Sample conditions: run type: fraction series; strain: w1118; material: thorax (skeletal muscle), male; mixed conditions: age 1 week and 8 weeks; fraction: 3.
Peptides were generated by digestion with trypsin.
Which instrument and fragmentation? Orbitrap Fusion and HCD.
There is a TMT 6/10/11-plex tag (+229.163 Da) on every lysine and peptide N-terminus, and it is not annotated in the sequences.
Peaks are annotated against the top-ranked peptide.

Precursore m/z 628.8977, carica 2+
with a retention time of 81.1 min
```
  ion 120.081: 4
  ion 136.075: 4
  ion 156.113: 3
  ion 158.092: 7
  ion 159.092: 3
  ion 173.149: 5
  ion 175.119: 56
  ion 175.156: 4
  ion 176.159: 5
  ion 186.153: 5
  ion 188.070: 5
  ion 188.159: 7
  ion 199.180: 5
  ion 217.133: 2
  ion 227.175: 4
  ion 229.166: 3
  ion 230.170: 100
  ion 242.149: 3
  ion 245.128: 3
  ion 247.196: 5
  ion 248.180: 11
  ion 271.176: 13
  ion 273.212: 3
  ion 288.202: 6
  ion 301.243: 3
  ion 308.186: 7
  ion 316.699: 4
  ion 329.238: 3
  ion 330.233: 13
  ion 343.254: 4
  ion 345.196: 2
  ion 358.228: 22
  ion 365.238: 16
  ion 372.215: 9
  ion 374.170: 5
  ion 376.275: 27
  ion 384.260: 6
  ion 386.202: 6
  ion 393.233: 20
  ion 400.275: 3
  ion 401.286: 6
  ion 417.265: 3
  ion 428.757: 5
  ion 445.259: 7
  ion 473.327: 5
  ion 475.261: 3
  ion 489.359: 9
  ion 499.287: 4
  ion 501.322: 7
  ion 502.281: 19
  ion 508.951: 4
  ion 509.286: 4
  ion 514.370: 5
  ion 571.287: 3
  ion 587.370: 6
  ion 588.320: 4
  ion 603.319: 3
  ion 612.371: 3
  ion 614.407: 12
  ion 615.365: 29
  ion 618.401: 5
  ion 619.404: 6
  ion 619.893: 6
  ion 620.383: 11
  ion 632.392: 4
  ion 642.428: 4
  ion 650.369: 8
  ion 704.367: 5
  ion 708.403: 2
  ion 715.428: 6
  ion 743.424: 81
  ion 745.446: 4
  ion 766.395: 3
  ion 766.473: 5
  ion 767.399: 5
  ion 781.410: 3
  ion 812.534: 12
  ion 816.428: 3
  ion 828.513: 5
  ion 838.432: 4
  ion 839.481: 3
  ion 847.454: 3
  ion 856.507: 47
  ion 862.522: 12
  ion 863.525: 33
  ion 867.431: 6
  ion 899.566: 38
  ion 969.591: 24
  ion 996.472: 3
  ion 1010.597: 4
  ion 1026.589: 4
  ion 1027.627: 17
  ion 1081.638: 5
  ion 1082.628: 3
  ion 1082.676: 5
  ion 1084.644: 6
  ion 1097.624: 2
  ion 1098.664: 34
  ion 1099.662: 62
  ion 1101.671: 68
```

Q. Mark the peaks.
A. {"y1": 175.119, "y2": 288.202, "y3": 401.286, "y4": 514.370, "y5": 642.428, "y7": 812.534, "y8": 899.566, "b1": 358.228, "b2": 445.259, "b3": 502.281, "b4": 615.365, "b5": 743.424, "b6": 856.507, "b7": 969.591, "b8": 1082.676, "y1-NH3": 158.092, "y2-NH3": 271.176, "y3-NH3": 384.260, "b6-NH3": 839.481, "a1": 330.233, "a2": 417.265, "a4": 587.370, "a5": 715.428, "a6": 828.513, "p-H2O++": 619.893, "p-NH3++": 620.383, "int. SGLQ": 386.202, "cleaved tag": 230.170}

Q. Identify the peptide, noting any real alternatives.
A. {"QSGLQILLR": "confident"}

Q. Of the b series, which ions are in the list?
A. b1, b2, b3, b4, b5, b6, b7 and b8.

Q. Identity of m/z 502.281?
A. m/z 502.281 is assigned as b3, that is, the first 3 residues (QSG), charge 1+.

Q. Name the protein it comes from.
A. S-adenosylmethionine mitochondrial carrier protein homolog (CG4743, Q9VBN7), residues 131 to 139.